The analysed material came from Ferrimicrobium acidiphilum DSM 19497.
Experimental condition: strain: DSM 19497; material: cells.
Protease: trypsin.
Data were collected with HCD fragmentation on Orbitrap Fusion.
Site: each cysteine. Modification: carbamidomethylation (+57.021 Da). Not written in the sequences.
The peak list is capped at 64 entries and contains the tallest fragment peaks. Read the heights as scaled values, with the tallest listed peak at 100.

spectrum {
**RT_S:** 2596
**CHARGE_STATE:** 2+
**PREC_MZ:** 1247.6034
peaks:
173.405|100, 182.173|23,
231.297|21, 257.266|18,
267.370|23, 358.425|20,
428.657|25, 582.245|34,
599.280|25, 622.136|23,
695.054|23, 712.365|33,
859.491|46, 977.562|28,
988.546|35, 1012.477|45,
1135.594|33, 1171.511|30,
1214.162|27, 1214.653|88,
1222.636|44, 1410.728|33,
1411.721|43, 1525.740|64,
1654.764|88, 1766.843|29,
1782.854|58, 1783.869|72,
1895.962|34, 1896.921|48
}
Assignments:
859.49,y8+
988.55,y9+
1135.59,y10+
1222.64,y11+
1410.73,y13+
1525.74,y14+
1654.76,y15+
1782.85,y16+
599.28,b6+
712.37,b7+
1171.51,b11+
582.25,b6-NH3+
1411.72,y13+ 13C
1783.87,y16+ 13C
Proposed sequence: GNVAQELQEDSTSFEADTAQILK (prob. 0.90)
Formula: C105H168N28O42
Explained intensity: 53%
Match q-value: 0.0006
Stretches of unproven order: G1-E6, A16-K23